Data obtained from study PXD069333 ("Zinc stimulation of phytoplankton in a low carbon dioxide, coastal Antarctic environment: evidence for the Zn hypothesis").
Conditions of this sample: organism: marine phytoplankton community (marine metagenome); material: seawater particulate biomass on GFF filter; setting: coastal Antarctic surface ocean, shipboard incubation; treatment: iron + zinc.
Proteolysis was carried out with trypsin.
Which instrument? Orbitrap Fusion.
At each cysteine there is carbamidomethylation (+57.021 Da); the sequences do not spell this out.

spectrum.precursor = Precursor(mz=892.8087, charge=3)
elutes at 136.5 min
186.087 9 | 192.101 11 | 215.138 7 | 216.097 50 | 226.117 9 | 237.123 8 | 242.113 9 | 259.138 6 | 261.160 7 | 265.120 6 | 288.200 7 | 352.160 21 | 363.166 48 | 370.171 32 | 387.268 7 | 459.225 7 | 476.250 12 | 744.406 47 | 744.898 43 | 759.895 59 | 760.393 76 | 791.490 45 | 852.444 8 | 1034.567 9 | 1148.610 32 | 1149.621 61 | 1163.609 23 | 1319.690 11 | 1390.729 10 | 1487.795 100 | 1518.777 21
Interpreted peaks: 288.200 (y2), 387.268 (y3), 791.490 (y7), 1034.567 (y9), 1163.609 (y10), 1319.690 (y12), 1390.729 (y13), 1487.795 (y14), 744.406 (y14^2+), 216.097 (b2), 363.166 (b3), 476.250 (b4), 1148.610 (y23-H2O^2+), 459.225 (b4-NH3), 186.087 (GQ internal), 215.138 (LT internal), 226.117 (PAG internal), 261.160 (FL internal)
Leading candidate: SQFLLTGSAGQVPAGVENEPHAVVLR, 90%
Modified residues: none
Chemical formula: C118H190N34O37
Mass error: +0.4 ppm
Neutral mass: 2675.404 Da
Order taken from the database: S1-Q2, L5-V12, G15-V16, N18-E19, P20-V23, L25-R26